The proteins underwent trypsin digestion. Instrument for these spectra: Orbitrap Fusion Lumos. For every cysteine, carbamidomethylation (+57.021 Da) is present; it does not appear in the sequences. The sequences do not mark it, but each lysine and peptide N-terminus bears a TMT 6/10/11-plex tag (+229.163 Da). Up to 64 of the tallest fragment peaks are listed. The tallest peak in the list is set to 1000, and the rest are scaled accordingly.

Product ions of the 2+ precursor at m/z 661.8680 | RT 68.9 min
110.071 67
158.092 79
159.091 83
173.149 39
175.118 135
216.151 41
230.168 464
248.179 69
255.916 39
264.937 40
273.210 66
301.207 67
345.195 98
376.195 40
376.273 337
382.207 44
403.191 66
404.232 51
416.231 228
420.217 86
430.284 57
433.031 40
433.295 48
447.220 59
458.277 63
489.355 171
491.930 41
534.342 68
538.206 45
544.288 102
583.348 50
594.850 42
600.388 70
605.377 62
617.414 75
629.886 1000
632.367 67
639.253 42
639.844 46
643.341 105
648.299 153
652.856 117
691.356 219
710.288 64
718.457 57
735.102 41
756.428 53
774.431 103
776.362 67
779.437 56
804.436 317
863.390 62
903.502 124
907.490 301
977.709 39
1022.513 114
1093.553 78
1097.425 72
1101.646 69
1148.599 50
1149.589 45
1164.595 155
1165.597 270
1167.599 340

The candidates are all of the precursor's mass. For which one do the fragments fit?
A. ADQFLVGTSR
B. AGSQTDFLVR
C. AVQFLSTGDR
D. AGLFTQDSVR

ADQFLVGTSR (A). Counting the matched b and y ions gives 13 for A, 5 for B, 4 for C and 4 for D.

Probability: 0.99
Peaks accounted for:
| m/z | ion |
|---|---|
| 158.092 | y1-NH3 |
| 175.118 | y1 |
| 230.168 | whole tag |
| 273.210 | a1 |
| 301.207 | b1 |
| 403.191 | y4-NH3 |
| 416.231 | b2 |
| 420.217 | y4 |
| 544.288 | b3 |
| 632.367 | y6 |
| 652.856 | precursor-H2O^2+ |
| 691.356 | b4 |
| 779.437 | y7 |
| 804.436 | b5 |
| 903.502 | b6 |
| 907.490 | y8 |
| 1022.513 | y9 |
| 1148.599 | b9 |